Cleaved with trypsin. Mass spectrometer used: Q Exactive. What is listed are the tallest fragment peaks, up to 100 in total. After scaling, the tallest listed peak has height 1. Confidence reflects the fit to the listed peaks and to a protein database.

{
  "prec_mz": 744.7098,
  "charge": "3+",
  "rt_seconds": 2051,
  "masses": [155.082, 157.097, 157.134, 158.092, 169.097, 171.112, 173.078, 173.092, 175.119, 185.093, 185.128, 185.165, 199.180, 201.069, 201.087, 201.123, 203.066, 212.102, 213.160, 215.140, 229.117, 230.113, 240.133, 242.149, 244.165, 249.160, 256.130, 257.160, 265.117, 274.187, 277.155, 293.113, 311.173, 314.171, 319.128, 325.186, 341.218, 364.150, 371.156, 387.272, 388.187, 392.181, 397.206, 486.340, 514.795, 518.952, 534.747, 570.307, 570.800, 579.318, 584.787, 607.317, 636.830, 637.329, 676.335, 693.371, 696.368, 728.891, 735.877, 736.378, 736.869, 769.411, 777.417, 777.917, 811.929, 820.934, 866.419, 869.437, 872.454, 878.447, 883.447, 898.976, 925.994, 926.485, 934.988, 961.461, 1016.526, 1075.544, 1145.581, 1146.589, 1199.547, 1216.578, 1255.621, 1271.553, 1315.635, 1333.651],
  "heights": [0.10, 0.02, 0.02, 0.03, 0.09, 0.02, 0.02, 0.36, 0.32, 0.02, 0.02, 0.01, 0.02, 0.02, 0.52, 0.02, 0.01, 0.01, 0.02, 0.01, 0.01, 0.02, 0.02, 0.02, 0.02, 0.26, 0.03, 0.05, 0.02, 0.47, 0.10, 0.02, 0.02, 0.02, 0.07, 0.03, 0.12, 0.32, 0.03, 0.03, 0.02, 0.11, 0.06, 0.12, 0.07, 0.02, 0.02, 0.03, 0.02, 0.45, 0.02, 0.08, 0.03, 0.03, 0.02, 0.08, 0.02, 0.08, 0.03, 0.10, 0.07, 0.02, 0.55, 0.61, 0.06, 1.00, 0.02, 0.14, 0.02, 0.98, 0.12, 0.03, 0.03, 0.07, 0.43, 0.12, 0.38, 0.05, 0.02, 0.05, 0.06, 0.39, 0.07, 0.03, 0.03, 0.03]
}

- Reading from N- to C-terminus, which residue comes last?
  Arginine (R).

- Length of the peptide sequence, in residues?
  19 residues.

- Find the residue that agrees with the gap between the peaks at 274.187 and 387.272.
  The step is 113.085; leucine or isoleucine (L/I) has residue mass 113.084 and matches it.

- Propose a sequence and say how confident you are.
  {"AEYLDSPAIDEREQEVLVR": "very strong"}

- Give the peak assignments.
  157.097 is int(SP-CO), 157.134 is int(AI-CO), 158.092 is y1-NH3, 169.097 is int(PA), 173.092 is a2, 175.119 is y1, 185.093 is int(SP), 185.128 is int(AI), 185.165 is int(VL-CO), 201.087 is b2, 201.123 is int(LD-CO), 203.066 is int(DS), 213.160 is int(VL), 229.117 is int(LD), 249.160 is int(YL-CO), 256.130 is int(SPA), 257.160 is y2-NH3, 265.117 is int(EY-CO), 274.187 is y2, 277.155 is int(YL), 293.113 is int(EY), 364.150 is b3, 371.156 is int(DSPA), 387.272 is y3, 392.181 is int(YLD), 397.206 is int(PAID), 486.340 is y4, 514.795 is y8 2+, 570.307 is y9-H2O 2+, 570.800 is y9-NH3 2+, 579.318 is y9 2+, 636.830 is y10 2+, 637.329 is y10 2+ isotope, 693.371 is y11 2+, 728.891 is y12 2+, 777.417 is y13 2+, 777.917 is y13 2+ isotope, 811.929 is y14-H2O 2+, 820.934 is y14 2+, 869.437 is y15-H2O 2+, 878.447 is y15 2+, 934.988 is y16 2+, 1016.526 is y17 2+, 1255.621 is y10-NH3

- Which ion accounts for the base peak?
  Ion: y14 2+. m/z: 820.934. Corresponds to the last 14 residues (SPAIDEREQEVLVR), charge 2+.

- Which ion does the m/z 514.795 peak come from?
  m/z 514.795 is identified as y8 2+, representing the last 8 residues (REQEVLVR), charge 2+.

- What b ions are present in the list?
  b2 and b3.

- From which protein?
  Lon protease (lon, A0A2T9Q8D3), residues 114 to 132 (shared; other genes: 1).